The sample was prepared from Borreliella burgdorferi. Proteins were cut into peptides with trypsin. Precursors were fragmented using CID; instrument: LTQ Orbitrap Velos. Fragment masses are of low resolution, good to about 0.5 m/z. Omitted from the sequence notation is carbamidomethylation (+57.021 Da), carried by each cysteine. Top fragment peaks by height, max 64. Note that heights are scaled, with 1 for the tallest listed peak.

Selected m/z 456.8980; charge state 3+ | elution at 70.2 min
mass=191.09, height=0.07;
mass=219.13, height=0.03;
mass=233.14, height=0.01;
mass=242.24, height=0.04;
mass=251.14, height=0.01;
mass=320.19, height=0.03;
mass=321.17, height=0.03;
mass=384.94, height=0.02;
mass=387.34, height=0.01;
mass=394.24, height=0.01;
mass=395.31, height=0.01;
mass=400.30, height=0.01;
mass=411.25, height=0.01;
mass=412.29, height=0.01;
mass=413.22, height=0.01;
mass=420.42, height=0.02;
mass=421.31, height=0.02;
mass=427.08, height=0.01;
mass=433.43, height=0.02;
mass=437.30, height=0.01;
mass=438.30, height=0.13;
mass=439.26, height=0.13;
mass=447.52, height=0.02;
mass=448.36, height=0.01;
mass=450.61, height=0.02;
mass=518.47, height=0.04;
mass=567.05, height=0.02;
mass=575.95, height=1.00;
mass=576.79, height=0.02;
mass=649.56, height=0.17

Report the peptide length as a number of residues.
11 residues long.

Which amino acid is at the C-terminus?
That is arginine (R).

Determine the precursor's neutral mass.
By the relation M = (m/z − 1.00728) × 3, M is 1367.672 Da.

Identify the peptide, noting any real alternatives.
  AFDDFEKEIVR (confidence 0.98)

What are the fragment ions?
518.47 [y8++], 575.95 [y9++ +D], 649.56 [y10++ +F], 433.43 [y10+++], 219.13 [b2 +AF], 191.09 [a2]

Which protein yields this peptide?
Polyribonucleotide nucleotidyltransferase (pnp, O51745), residues 291 to 301.

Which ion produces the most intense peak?
mz=575.95; ion=y9++; description=the last 9 residues (DDFEKEIVR), charge 2+

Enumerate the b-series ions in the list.
b2.